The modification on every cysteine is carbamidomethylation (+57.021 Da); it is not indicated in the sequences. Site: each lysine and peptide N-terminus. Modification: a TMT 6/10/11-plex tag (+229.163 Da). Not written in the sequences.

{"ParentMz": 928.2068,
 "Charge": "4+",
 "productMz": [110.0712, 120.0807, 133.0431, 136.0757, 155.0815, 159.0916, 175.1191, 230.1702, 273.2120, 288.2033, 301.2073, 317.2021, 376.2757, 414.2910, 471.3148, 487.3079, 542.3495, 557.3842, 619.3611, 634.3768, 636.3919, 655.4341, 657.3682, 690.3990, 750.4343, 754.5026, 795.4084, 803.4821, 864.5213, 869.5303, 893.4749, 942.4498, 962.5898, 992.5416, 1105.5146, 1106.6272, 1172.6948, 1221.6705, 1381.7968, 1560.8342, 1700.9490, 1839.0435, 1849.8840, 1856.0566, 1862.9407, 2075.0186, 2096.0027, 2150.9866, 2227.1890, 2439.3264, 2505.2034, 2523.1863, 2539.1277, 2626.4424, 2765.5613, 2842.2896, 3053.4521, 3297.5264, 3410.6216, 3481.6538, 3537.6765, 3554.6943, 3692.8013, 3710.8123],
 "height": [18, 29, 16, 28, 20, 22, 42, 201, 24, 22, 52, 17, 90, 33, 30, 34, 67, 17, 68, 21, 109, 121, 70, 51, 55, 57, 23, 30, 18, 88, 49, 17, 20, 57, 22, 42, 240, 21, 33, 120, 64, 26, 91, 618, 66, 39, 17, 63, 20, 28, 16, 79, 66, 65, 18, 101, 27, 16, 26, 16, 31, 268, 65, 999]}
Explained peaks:
| m/z | ion |
|---|---|
| 175.12 | y1 +R |
| 657.37 | y6 |
| 1172.69 | y9 +ASK |
| 1560.83 | y12 +SWD |
| 2096.00 | y16 |
| 2523.19 | y20 |
| 301.21 | b1 +A |
| 414.29 | b2 +L |
| 471.31 | b3 +G |
| 542.35 | b4 +A |
| 655.43 | b5 +L |
| 754.50 | b6 +V |
| 869.53 | b7 +D |
| 3053.45 | b24 |
| 273.21 | a1 |
| 133.04 | Imm-C(cam) |
| 159.09 | Imm-W |
| 230.17 | tag ion |
Sequence: ALGALVDSCAPGLCPDWDSWDASKPVTNAR plus a sodium ion in place of a proton (+21.982 Da), site not determined, probability 40%; or something unlisted, probability 60%

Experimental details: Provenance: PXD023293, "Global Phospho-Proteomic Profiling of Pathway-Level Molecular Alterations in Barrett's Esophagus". Sampled organism(s): Homo sapiens. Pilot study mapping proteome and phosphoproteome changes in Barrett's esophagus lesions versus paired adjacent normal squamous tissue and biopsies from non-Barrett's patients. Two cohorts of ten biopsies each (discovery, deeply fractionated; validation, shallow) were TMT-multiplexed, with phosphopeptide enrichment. Peptides were produced with trypsin as the protease. What were the spectra measured on? Q Exactive HF-X. The software merged each recognised isotope cluster into one peak at charge 1.